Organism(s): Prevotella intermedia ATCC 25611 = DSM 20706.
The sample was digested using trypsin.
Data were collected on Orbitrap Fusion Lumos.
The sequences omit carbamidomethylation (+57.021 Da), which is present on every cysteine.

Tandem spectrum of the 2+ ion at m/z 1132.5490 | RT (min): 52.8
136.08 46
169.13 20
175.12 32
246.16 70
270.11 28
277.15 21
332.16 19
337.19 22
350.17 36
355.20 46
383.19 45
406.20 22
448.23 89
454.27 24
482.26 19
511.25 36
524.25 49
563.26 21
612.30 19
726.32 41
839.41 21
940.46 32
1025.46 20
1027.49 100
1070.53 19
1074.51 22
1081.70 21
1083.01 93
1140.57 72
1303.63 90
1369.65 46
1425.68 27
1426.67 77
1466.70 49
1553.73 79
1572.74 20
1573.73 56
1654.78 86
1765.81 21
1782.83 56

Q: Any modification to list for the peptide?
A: Yes. Modification list: deamidation on N3.

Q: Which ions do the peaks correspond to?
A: 175.12: y1 | 448.23: y3 | 563.26: y4 | 726.32: y5 | 839.41: y6 | 940.46: y7 | 1027.49: y8 | 1140.57: y9 | 1303.63: y10 | 1466.70: y11 | 1553.73: y12 | 1654.78: y13 | 1782.83: y14 | 1083.01: y18^2+ | 482.26: b5 | 1425.68: b13 | 1765.81: y14-NH3 | 1074.51: y18-NH3^2+ | 169.13: a2 | 454.27: a5 | 270.11: int. PN(deam)G | 277.15: int. YI | 383.19: int. PN(deam)GI | 511.25: int. PN(deam)GIQ | 612.30: int. PN(deam)GIQT | 136.08: imm Y

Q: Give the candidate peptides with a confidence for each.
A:
1. VPN(deam)GIQTSYYISTIYDLCR (0.95)